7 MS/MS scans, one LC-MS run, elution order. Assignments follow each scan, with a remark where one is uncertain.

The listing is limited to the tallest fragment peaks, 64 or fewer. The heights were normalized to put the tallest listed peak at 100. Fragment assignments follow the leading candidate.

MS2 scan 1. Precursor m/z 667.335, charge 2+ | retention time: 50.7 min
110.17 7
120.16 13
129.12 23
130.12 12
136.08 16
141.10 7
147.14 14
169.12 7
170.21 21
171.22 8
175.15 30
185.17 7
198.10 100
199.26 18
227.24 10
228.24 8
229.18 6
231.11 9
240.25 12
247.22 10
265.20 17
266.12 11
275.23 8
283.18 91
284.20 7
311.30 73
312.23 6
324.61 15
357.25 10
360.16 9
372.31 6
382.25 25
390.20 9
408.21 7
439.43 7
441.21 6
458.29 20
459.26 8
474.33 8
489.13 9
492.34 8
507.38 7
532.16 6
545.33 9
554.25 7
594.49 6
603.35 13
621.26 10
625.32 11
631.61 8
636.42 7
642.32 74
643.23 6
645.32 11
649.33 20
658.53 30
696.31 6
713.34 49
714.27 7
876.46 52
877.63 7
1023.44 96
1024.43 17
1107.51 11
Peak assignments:
- 175.15: y1
- 474.33: y4
- 545.33: y5
- 642.32: y6
- 713.34: y7
- 357.25: y7(2+)
- 876.46: y8
- 1023.44: y9
- 141.10: b1
- 198.10: b2
- 311.30: b3
- 458.29: b4
- 621.26: b5
- 625.32: y6-NH3
- 696.31: y7-NH3
- 441.21: b4-NH3
- 603.35: b5-H2O
- 170.21: a2
- 283.18: a3
- 658.53: p-H2O(2+)
- 120.16: imm. F
- 136.08: imm. Y
- 459.26: b4 M+1
- 643.23: y6 M+1
- 714.27: y7 M+1
- 877.63: y8 M+1
- 1024.43: y9 M+1
Top hit: (+26)-NGIFYAPAANNR 0.85
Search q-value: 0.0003; Species: Salmonella phage; Order not shown by the fragments: A9-N11

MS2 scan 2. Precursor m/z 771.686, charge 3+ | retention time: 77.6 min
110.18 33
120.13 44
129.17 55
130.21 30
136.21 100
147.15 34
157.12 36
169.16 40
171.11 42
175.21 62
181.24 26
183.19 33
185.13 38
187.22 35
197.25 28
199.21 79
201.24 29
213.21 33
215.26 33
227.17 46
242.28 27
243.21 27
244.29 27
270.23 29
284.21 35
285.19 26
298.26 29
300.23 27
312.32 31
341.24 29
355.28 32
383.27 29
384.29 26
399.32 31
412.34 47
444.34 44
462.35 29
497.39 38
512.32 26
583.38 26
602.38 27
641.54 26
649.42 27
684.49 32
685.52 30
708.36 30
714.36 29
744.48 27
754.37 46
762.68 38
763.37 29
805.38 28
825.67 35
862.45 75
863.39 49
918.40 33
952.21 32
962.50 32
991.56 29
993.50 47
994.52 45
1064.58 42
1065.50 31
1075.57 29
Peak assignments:
- 175.21: y1
- 462.35: y4
- 805.38: y7
- 862.45: y8
- 993.50: y9
- 1064.58: y10
- 157.12: y1-H2O
- 341.24: b4-NH3
- 136.21: imm. Y
- 863.39: y8 M+1
- 1065.50: y10 M+1
Top hit: N(deam)GANAIYSGASEIAMGNNDLSSR 0.65; alternatively NGAN(deam)AIYSGASEIAMGNNDLSSR 0.15
These differ only in where the modification sits.

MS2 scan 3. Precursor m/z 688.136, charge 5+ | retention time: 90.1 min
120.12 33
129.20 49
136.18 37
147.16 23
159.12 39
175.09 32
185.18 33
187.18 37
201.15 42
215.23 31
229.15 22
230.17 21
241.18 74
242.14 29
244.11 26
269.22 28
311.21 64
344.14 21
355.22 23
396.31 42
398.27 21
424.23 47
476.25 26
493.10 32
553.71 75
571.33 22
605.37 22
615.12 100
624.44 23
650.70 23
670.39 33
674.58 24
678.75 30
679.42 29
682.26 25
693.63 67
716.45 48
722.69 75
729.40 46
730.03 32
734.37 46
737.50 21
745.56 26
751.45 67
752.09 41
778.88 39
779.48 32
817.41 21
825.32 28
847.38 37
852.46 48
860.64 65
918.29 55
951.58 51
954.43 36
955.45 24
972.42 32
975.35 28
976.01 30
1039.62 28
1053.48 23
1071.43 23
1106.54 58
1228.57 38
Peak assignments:
- 175.09: y1
- 476.25: y4
- 605.37: y5
- 734.37: y6
- 847.38: y7
- 424.23: y7(2+)
- 1228.57: y10
- 729.40: y12(2+)
- 860.64: y14(2+)
- 918.29: y15(2+)
- 975.35: y16(2+)
- 650.70: y16(3+)
- 674.58: y17(3+)
- 1039.62: y18(2+)
- 693.63: y18(3+)
- 722.69: y19(3+)
- 751.45: y20(3+)
- 187.18: b2
- 972.42: b8
- 1071.43: b9
- 229.15: y2-NH3
- 355.22: b3-H2O
- 825.32: b7-H2O
- 954.43: b8-H2O
- 1053.48: b9-H2O
- 120.12: imm. F
- 136.18: imm. Y
- 159.12: imm. W
Top hit: EGWQDKVEVLSSGADDYVTKPFHIEEVMAR with an M+1 precursor 0.99
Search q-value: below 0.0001; Order not shown by the fragments: E1-G2, W3-E8, Y17-V18, T19-K20, P21-H23, V27-A29

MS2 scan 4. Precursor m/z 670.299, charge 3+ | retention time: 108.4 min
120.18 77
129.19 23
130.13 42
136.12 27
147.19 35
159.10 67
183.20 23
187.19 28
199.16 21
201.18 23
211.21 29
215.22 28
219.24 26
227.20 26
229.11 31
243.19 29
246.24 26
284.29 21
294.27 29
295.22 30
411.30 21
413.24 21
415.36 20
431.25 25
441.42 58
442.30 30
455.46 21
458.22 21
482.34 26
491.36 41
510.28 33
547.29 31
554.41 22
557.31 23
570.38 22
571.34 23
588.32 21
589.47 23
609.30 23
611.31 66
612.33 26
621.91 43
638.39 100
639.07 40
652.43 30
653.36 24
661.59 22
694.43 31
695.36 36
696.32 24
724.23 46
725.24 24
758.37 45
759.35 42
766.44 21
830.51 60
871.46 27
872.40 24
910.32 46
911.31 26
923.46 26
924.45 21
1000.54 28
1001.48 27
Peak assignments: no assignments
Top hit: unassigned

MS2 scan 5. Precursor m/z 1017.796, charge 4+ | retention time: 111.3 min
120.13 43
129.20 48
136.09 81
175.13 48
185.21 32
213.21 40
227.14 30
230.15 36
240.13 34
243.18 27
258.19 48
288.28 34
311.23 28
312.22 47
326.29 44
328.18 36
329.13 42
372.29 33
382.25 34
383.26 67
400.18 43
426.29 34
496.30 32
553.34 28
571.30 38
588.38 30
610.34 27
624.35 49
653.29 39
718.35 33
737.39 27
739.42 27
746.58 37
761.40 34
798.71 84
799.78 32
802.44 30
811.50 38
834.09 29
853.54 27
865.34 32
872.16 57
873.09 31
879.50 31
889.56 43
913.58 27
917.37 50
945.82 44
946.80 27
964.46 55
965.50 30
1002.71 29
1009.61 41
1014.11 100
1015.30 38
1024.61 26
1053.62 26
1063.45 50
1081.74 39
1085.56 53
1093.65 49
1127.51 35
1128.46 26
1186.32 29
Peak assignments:
- 175.13: y1
- 426.29: y3
- 610.34: y5
- 853.54: y15(2+)
- 1186.32: y34(3+)
- 258.19: b2
- 329.13: b3
- 400.18: b4
- 746.58: b16(2+)
- 311.23: b3-H2O
- 553.34: b6-NH3
- 588.38: b13-H2O(2+)
- 737.39: b16-H2O(2+)
- 1024.61: b21-H2O(2+)
- 230.15: a2
- 120.13: imm. F
Top hit: QEAALGAGAAHSEALNFIVNTILAQKPELSAQLTAIGH(cam)R 0.20; alternatively QEAALGAGAAHSEALNFIVNTILAQK(cam)PELSAQLTAIGHR 0.10
These differ only in where the modification sits.

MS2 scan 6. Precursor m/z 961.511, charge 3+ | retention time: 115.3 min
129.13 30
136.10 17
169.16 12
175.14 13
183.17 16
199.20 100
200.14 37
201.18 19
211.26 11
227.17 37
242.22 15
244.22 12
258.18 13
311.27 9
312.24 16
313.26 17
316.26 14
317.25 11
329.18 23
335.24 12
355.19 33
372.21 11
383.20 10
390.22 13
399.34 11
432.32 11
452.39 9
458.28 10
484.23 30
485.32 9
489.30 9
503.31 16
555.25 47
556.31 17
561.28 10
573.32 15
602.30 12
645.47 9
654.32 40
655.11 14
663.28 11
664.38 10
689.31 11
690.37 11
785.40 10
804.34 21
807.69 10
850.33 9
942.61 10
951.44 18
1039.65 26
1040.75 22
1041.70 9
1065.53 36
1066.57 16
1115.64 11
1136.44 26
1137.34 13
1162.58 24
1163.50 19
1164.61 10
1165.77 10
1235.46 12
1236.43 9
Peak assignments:
- 335.24: y3
- 663.28: y6
- 1065.53: y9
- 1162.58: y10
- 807.69: y14(2+)
- 227.17: b2
- 355.19: b3
- 484.23: b4
- 555.25: b5
- 654.32: b6
- 785.40: b7
- 804.34: b14(2+)
- 129.13: y1-H2O
- 199.20: a2
- 485.32: b4 M+1
- 556.31: b5 M+1
- 1066.57: y9 M+1
- 1163.50: y10 M+1
Top hit: (+26)-SLQEAVMEEIIKPILPSEWLNTSTK 0.80

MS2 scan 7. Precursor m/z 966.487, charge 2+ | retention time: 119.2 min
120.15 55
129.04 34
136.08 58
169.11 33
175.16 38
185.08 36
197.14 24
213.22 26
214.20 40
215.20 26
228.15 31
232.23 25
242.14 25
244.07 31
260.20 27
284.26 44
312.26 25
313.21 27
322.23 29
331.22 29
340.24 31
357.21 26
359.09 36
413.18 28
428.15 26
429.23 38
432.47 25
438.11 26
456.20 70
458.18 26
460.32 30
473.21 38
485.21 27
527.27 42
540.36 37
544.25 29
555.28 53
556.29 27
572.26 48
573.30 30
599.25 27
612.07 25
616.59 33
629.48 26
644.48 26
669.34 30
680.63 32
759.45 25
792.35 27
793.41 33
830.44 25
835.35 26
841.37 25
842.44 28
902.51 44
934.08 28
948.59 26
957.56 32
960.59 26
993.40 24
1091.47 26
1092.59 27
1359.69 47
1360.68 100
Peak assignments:
- 175.16: y1
- 232.23: y2
- 460.32: y4
- 573.30: y5
- 759.45: y6
- 830.44: y7
- 1359.69: y12
- 680.63: y12(2+)
- 260.20: b3
- 359.09: b4
- 473.21: b5
- 572.26: b6
- 669.34: b7
- 214.20: y2-H2O
- 242.14: b3-H2O
- 456.20: b5-NH3
- 331.22: a4
- 544.25: a6
- 555.28: b6-NH3 or y5-H2O
- 120.15: imm. F
Top hit: GSDVNVPDAVFAWLLDGR with an M+1 precursor 0.99
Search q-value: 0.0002; Order not shown by the fragments: G1-D3, D8-F11, L15-D16

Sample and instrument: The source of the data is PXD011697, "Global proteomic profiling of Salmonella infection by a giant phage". The sample derives from Salmonella phage SPN3US. Recorded for this sample: material: cells; medium: M9CA medium with glucose. The proteins underwent trypsin digestion. Acquisition was done on Orbitrap Fusion Lumos. Fragment masses are of low resolution, good to about 0.5 m/z.